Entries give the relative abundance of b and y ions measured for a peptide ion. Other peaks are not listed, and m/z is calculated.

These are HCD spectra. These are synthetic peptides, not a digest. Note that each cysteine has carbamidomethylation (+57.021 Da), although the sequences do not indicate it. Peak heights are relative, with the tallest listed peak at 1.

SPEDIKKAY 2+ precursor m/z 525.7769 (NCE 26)
182.081 0.22 (y1)
185.092 0.25 (b2)
253.118 0.21 (y2)
311.700 0.01 (y5^2)
314.135 0.15 (b3)
369.213 0.01 (y6^2)
381.213 0.15 (y3)
399.721 0.08 (b7^2)
429.162 0.18 (b4)
433.735 0.26 (y7^2)
435.240 0.62 (b8^2)
482.261 1.00 (y8^2)
509.308 0.15 (y4)
542.246 0.12 (b5)
622.392 0.11 (y5)
670.341 0.04 (b6)
737.419 0.16 (y6)
798.436 0.10 (b7)
866.462 0.17 (y7)
869.473 0.09 (b8)
963.515 0.01 (y8)

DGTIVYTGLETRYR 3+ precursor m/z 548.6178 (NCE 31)
173.056 0.03 (b2)
175.119 0.03 (y1)
274.103 0.14 (b3)
298.169 0.02 (y4^2)
338.182 0.01 (y2)
362.690 0.01 (y5^2)
387.187 0.02 (b4)
419.233 0.01 (y6^2)
447.743 0.05 (y7^2)
486.256 0.01 (b5)
494.283 0.01 (y3)
498.267 0.11 (y8^2)
579.799 0.60 (y9^2)
595.331 0.02 (y4)
629.333 1.00 (y10^2)
685.875 0.33 (y11^2)
724.374 0.01 (y5)
736.399 0.04 (y12^2)
764.910 0.01 (y13^2)
837.458 0.01 (y6)
894.479 0.01 (y7)
920.472 0.01 (b9)
995.527 0.01 (y8)
1158.590 0.01 (y9)

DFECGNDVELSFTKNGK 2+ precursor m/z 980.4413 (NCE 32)
204.134 0.29 (y2)
263.103 0.74 (b2)
318.177 0.58 (y3)
392.145 0.49 (b3)
446.272 0.45 (y4)
547.320 0.49 (y5)
552.176 0.10 (b4)
694.388 0.34 (y6)
723.240 0.11 (b6)
781.420 1.00 (y7)
784.872 0.36 (y14^2)
838.267 0.12 (b7)
849.394 0.21 (y15^2)
894.504 0.47 (y8)
922.928 0.11 (y16^2)
1023.547 0.69 (y9)
1066.378 0.10 (b9)
1122.615 0.36 (y10)
1237.642 0.22 (y11)
1351.685 0.09 (y12)
1408.707 0.28 (y13)

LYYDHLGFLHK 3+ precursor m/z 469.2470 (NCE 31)
147.113 0.40 (y1)
277.155 0.11 (b2)
284.172 0.34 (y2)
397.256 0.09 (y3)
426.248 0.62 (y7^2)
483.761 0.33 (y8^2)
544.324 0.05 (y4)
565.293 0.95 (y9^2)
601.346 0.45 (y5)
646.825 1.00 (y10^2)
692.304 0.12 (b5)
714.430 0.28 (y6)
851.489 0.11 (y7)
966.516 0.13 (y8)
1009.478 0.14 (b8)

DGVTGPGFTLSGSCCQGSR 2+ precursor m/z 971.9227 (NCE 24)
173.056 0.01 (b2)
175.119 0.07 (y1)
262.151 0.04 (y2)
272.124 0.15 (b3)
319.172 0.15 (y3)
373.172 0.15 (b4)
430.193 0.12 (b5)
447.231 0.06 (y4)
527.246 0.02 (b6)
584.267 0.06 (b7)
607.262 0.10 (y5)
680.293 0.01 (y12^2)
731.336 0.22 (b8)
757.330 1.00 (y14^2)
767.292 0.11 (y6)
785.840 0.99 (y15^2)
832.384 0.12 (b9)
836.364 0.89 (y16^2)
854.324 0.13 (y7)
885.898 0.05 (y17^2)
911.346 0.47 (y8)
914.409 0.03 (y18^2)
945.468 0.12 (b10)
998.378 0.73 (y9)
1032.500 0.08 (b11)
1089.521 0.02 (b12)
1111.462 0.38 (y10)
1176.553 0.02 (b13)
1212.510 0.61 (y11)
1336.584 0.01 (b14)
1359.578 0.10 (y12)
1416.599 0.07 (y13)
1496.615 0.02 (b15)
1513.652 0.23 (y14)
1570.674 0.16 (y15)
1624.673 0.01 (b16)
1671.721 0.05 (y16)

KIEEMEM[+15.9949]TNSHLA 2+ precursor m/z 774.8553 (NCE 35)
203.139 0.26 (y2)
242.186 0.46 (b2)
340.198 1.00 (y3)
371.229 0.27 (b3)
427.230 0.24 (y4)
500.271 0.21 (b4)
541.273 0.34 (y5)
631.312 0.22 (b5)
673.789 0.34 (b11^2)
760.355 0.25 (b6)
907.390 0.29 (b7)
1122.481 0.24 (b9)
1209.513 0.52 (b10)
1307.524 0.13 (y11)

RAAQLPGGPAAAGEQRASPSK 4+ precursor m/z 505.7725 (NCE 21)
147.113 0.01 (y1)
214.124 0.05 (b4^2)
270.666 0.04 (b5^2)
299.183 0.01 (b3)
319.193 0.02 (b6^2)
347.703 0.04 (b7^2)
376.214 0.05 (b8^2)
387.217 0.01 (y7^2)
418.230 0.01 (y4)
423.890 0.17 (y13^3)
424.741 0.01 (b9^2)
427.241 0.31 (b4)
442.897 0.05 (y14^3)
460.259 0.01 (b10^2)
480.249 0.02 (y9^2)
494.255 1.00 (y16^3)
495.778 0.01 (b11^2)
515.767 0.04 (y10^2)
531.296 0.01 (b12^2)
531.950 0.03 (y17^3)
540.325 0.45 (b5)
551.286 0.06 (y11^2)
586.805 0.04 (y12^2)
635.331 0.20 (y13^2)
663.842 0.06 (y14^2)
692.352 0.18 (y15^2)
694.399 0.02 (b7)
740.879 0.52 (y16^2)
751.421 0.07 (b8)
797.421 0.01 (y17^2)

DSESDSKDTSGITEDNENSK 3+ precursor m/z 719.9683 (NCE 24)
147.113 0.04 (y1)
203.066 0.10 (b2)
332.109 0.09 (b3)
348.188 0.07 (y3)
418.175 0.04 (y7^2)
419.141 0.05 (b4)
468.699 0.57 (y8^2)
525.241 0.04 (y9^2)
553.752 0.06 (y10^2)
555.215 0.11 (b11^2)
591.273 0.15 (y5)
611.757 0.17 (b12^2)
647.792 0.04 (y12^2)
662.281 0.34 (b13^2)
706.300 0.47 (y6)
726.802 0.05 (b14^2)
812.868 0.05 (y15^2)
835.343 0.56 (y7)
841.337 0.04 (b16^2)
870.382 0.10 (y16^2)
905.859 0.07 (b17^2)
913.898 0.43 (y17^2)
936.391 1.00 (y8)
965.369 0.04 (b9)
978.419 0.20 (y18^2)
1049.475 0.05 (y9)
1052.401 0.09 (b10)
1106.496 0.07 (y10)
1109.423 0.59 (b11)
1193.528 0.03 (y11)
1222.507 0.21 (b12)
1323.555 0.03 (b13)

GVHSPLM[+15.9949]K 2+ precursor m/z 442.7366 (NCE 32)
147.113 0.45 (y1)
157.097 0.09 (b2)
294.148 0.40 (y2)
294.156 0.40 (b3)
296.162 0.05 (y5^2)
296.166 0.05 (b6^2)
364.692 1.00 (y6^2)
381.188 0.14 (b4)
407.232 0.05 (y3)
414.226 0.06 (y7^2)
504.285 0.26 (y4)
591.317 0.58 (y5)
591.325 0.58 (b6)
728.376 0.19 (y6)
738.360 0.06 (b7)

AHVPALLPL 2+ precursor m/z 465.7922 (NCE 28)
132.102 0.02 (y1)
209.103 0.07 (b2)
229.155 1.00 (y2)
295.176 0.01 (b6^2)
308.172 0.22 (b3)
342.239 0.02 (y3)
476.262 0.03 (b5)
589.346 0.16 (b6)
702.430 0.35 (b7)